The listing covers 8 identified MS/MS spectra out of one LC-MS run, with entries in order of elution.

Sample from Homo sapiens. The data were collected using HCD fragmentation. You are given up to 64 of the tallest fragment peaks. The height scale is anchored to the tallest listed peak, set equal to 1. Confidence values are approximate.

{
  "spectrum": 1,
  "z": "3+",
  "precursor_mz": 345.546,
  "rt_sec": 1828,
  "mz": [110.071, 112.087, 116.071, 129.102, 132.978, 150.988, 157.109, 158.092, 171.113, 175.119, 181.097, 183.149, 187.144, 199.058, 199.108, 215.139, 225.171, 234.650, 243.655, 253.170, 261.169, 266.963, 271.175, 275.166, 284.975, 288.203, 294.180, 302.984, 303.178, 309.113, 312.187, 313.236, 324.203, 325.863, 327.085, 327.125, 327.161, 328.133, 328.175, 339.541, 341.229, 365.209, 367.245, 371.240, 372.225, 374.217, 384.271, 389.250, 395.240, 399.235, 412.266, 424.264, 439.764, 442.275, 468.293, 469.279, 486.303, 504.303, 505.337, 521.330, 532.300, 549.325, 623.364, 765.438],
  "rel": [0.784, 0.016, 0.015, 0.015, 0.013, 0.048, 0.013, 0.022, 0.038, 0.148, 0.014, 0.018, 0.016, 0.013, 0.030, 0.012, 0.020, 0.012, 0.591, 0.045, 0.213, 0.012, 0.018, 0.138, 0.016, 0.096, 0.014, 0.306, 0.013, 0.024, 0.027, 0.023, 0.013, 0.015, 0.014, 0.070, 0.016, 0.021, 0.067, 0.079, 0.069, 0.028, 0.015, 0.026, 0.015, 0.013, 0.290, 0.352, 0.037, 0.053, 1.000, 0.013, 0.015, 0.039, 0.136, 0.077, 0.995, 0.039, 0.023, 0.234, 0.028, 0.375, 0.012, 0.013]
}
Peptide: RLAAHPTLR
Certainty: confident
Fragment assignments: 175.119 y_1, 288.203 y_2, 389.250 y_3, 486.303 y_4, 243.655 y_4^2, 623.364 y_5, 312.187 y_5^2, 765.438 y_7, 439.764 y_8^2, 341.229 b_3, 412.266 b_4, 549.325 b_5, 275.166 b_5^2, 374.217 b_7^2, 157.109 y_1-18, 158.092 y_1-17, 271.175 y_2-17, 371.240 y_3-18, 372.225 y_3-17, 468.293 y_4-18, 469.279 y_4-17, 234.650 y_4-18^2, 303.178 y_5-18^2, 324.203 b_3-17, 395.240 b_4-17, 532.300 b_5-17, 365.209 b_7-18^2, 313.236 a_3, 384.271 a_4, 521.330 a_5, 339.541 precursor-18^3, 171.113 internal PT-28, 181.097 internal PT-18, 187.144 internal TL-28, 199.108 internal PT, 215.139 internal TL, 110.071 immonium H, 112.087 immonium R-17

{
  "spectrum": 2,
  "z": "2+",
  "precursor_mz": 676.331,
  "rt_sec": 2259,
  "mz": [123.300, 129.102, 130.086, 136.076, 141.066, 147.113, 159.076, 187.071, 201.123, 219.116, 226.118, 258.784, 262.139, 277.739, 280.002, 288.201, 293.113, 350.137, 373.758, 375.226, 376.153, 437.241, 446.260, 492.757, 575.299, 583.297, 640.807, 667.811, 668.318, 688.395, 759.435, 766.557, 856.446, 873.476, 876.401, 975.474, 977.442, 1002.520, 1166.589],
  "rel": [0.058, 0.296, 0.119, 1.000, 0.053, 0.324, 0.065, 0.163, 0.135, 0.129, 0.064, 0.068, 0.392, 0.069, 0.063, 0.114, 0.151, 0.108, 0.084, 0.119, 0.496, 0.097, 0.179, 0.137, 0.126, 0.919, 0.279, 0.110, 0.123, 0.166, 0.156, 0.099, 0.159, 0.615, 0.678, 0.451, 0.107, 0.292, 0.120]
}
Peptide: ADYENANKALDK
Certainty: confident
Fragment assignments: 147.113 y_1, 262.139 y_2, 375.226 y_3, 446.260 y_4, 688.395 y_6, 759.435 y_7, 873.476 y_8, 437.241 y_8^2, 1002.520 y_9, 583.297 y_10^2, 640.807 y_11^2, 187.071 b_2, 350.137 b_3, 977.442 b_9, 129.102 y_1-18, 130.086 y_1-17, 856.446 y_8-17, 492.757 y_9-18^2, 159.076 a_2, 667.811 precursor-17^2, 293.113 internal YE, 136.076 immonium Y, 668.318 precursor-17^2 M+1

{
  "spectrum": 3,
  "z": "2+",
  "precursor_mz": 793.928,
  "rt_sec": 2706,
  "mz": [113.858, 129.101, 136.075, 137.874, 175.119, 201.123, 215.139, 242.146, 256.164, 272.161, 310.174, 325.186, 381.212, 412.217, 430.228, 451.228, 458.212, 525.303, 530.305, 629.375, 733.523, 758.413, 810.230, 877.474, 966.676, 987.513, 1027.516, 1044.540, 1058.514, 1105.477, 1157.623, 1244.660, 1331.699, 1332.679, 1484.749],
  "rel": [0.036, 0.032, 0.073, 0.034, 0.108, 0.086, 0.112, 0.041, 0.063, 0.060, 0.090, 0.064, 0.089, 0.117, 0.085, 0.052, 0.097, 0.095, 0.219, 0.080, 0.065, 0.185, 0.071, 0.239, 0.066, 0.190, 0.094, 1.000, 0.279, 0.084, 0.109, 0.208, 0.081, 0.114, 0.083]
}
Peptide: AALSSLGTQEVNQLR
Certainty: confident
Fragment assignments: 175.119 y_1, 530.305 y_4, 629.375 y_5, 758.413 y_6, 987.513 y_8, 1044.540 y_9, 1157.623 y_10, 1244.660 y_11, 1331.699 y_12, 256.164 b_3, 430.228 b_5, 1027.516 y_9-17, 325.186 b_4-18, 412.217 b_5-18, 525.303 b_6-18, 201.123 internal LS, 272.161 internal ALS

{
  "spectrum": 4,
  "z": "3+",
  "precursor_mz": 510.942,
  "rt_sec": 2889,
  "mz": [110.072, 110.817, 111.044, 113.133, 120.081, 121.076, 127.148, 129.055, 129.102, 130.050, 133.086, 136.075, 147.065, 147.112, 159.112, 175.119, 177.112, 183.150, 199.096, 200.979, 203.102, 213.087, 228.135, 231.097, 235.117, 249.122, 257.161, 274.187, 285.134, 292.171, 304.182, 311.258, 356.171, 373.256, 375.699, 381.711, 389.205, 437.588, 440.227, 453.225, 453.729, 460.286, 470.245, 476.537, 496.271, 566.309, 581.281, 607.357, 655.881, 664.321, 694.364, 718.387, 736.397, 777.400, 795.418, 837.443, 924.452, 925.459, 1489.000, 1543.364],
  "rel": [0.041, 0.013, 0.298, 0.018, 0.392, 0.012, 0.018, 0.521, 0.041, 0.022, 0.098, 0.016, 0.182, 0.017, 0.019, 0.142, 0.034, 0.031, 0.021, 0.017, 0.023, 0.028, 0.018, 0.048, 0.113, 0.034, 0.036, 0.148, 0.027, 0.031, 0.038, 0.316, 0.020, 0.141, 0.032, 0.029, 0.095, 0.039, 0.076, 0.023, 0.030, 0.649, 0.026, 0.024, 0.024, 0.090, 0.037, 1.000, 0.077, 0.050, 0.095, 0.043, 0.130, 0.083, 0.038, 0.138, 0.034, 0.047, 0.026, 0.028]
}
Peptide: LPHFAQTEFSVVR
Certainty: confident
Fragment assignments: 175.119 y_1, 274.187 y_2, 373.256 y_3, 460.286 y_4, 607.357 y_5, 304.182 y_5^2, 736.397 y_6, 837.443 y_7, 566.309 b_5, 694.364 b_6, 795.418 b_7, 924.452 b_8, 257.161 y_2-17, 718.387 y_6-18, 777.400 b_7-18, 389.205 b_7-18^2, 453.729 b_8-18^2, 183.150 a_2, 203.102 internal TE-28, 213.087 internal TE-18, 231.097 internal TE, 235.117 internal PH, 285.134 internal HF, 356.171 internal HFA, 453.225 internal PHFA, 581.281 internal PHFAQ, 110.072 immonium H, 120.081 immonium F

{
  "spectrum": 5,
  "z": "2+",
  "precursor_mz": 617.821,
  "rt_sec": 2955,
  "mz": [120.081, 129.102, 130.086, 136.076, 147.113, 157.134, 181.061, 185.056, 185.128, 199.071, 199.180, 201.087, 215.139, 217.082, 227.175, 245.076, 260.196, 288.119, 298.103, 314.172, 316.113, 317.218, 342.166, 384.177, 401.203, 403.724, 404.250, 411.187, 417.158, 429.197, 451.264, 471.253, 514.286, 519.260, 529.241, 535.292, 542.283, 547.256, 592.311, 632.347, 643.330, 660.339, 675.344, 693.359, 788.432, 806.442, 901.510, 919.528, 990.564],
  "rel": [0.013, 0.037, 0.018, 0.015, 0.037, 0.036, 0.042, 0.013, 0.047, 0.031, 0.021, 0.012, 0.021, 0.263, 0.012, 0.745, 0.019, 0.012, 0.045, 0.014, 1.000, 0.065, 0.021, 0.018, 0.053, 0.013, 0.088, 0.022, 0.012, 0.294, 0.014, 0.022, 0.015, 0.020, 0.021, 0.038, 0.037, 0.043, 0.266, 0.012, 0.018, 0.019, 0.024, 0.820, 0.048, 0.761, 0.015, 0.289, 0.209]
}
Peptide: DEALITGMSGLK
Certainty: confident
Fragment assignments: 147.113 y_1, 260.196 y_2, 317.218 y_3, 404.250 y_4, 535.292 y_5, 592.311 y_6, 693.359 y_7, 806.442 y_8, 403.724 y_8^2, 919.528 y_9, 990.564 y_10, 245.076 b_2, 316.113 b_3, 429.197 b_4, 542.283 b_5, 643.330 b_6, 129.102 y_1-18, 130.086 y_1-17, 675.344 y_7-18, 788.432 y_8-18, 901.510 y_9-18, 451.264 y_9-18^2, 298.103 b_3-18, 411.187 b_4-18, 217.082 a_2, 288.119 a_3, 401.203 a_4, 514.286 a_5, 157.134 internal AL-28, 185.128 internal AL, 199.180 internal LI-28, 201.087 internal EA, 215.139 internal IT, 227.175 internal LI, 314.172 internal EAL

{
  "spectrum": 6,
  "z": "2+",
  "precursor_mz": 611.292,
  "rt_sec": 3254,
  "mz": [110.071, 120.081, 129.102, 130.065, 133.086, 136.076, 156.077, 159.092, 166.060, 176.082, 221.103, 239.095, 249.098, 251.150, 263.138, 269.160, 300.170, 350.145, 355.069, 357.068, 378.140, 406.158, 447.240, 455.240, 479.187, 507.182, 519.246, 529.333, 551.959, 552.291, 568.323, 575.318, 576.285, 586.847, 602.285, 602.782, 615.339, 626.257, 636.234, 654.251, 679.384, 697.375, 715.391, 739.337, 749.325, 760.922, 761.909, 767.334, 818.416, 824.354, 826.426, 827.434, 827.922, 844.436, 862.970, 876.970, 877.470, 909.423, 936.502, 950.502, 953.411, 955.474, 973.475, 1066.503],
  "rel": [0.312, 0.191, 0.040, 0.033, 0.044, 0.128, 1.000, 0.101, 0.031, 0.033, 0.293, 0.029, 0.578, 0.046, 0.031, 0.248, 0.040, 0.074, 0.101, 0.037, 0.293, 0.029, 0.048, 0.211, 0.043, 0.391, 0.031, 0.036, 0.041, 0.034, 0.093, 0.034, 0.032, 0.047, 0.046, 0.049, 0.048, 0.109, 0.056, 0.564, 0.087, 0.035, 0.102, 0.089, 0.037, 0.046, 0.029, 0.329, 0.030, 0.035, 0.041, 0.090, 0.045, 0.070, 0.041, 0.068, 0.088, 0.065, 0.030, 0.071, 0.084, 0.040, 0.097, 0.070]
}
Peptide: [Gln->pyro-Glu]-QHEEFIWLH
Certainty: confident
Fragment assignments: 156.077 y_1, 269.160 y_2, 455.240 y_3, 568.323 y_4, 715.391 y_5, 844.436 y_6, 973.475 y_7, 249.098 b_2, 378.140 b_3, 507.182 b_4, 654.251 b_5, 767.334 b_6, 953.411 b_7, 1066.503 b_8, 251.150 y_2-18, 826.426 y_6-18, 955.474 y_7-18, 636.234 b_5-18, 749.325 b_6-18, 221.103 a_2, 350.145 a_3, 479.187 a_4, 626.257 a_5, 739.337 a_6, 602.285 precursor-18^2, 300.170 internal IW, 406.158 internal EEF, 447.240 internal FIW, 519.246 internal EEFI, 576.285 internal EFIW, 110.071 immonium H, 120.081 immonium F, 159.092 immonium W, 602.782 precursor-18^2 M+1

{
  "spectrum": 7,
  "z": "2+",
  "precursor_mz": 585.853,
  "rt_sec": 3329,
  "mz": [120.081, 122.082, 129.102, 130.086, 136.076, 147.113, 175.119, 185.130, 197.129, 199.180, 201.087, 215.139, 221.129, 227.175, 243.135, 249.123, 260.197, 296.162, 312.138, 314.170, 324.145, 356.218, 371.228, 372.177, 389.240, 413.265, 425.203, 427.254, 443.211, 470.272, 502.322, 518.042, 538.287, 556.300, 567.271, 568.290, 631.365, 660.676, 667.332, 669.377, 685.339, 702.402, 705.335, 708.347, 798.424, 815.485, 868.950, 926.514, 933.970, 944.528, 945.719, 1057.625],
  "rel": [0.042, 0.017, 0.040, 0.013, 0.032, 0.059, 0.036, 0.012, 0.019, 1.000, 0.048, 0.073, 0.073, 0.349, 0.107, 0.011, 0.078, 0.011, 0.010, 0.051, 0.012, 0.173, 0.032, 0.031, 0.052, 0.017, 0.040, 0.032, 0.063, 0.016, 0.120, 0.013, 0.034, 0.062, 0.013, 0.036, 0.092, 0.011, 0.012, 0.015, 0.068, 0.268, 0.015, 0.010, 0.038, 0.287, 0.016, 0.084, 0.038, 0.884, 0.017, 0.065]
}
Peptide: LIELAELELK
Certainty: confident
Fragment assignments: 147.113 y_1, 260.197 y_2, 389.240 y_3, 502.322 y_4, 631.365 y_5, 702.402 y_6, 815.485 y_7, 944.528 y_8, 227.175 b_2, 356.218 b_3, 669.377 b_6, 129.102 y_1-18, 130.086 y_1-17, 371.228 y_3-18, 926.514 y_8-18, 199.180 a_2, 185.130 internal LA, 201.087 internal AE, 215.139 internal IE-28, 243.135 internal IE, 296.162 internal ELA-18, 314.170 internal ELA, 372.177 internal ELE, 427.254 internal IELA, 443.211 internal ELAE

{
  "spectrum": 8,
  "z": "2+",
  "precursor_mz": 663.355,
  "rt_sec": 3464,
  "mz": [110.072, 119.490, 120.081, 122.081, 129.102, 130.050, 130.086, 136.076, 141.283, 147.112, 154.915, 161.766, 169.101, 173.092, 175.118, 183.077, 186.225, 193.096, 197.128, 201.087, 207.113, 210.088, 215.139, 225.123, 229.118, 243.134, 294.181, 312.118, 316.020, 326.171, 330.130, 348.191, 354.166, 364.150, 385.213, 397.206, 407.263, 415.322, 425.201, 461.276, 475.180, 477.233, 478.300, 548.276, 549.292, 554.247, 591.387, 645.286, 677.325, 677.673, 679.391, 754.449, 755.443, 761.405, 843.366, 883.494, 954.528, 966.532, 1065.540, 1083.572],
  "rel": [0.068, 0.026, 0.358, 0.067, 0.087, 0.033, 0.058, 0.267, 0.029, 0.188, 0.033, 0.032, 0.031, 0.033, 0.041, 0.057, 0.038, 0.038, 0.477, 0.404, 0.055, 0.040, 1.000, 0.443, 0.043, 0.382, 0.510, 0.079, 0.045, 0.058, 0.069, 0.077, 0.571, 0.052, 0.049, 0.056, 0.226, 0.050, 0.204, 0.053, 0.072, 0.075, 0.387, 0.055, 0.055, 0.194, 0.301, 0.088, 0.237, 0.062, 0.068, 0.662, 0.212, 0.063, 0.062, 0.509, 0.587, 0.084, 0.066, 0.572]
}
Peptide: ELEAEYLAIFK
Certainty: confident
Fragment assignments: 147.112 y_1, 294.181 y_2, 407.263 y_3, 478.300 y_4, 591.387 y_5, 754.449 y_6, 883.494 y_7, 954.528 y_8, 1083.572 y_9, 243.134 b_2, 129.102 y_1-18, 130.086 y_1-17, 461.276 y_4-17, 225.123 b_2-18, 354.166 b_3-18, 425.201 b_4-18, 554.247 b_5-18, 215.139 a_2, 173.092 internal EA-28, 183.077 internal EA-18, 201.087 internal EA, 312.118 internal EAE-18, 330.130 internal EAE, 348.191 internal YLA, 364.150 internal AEY, 477.233 internal AEYL, 120.081 immonium F, 136.076 immonium Y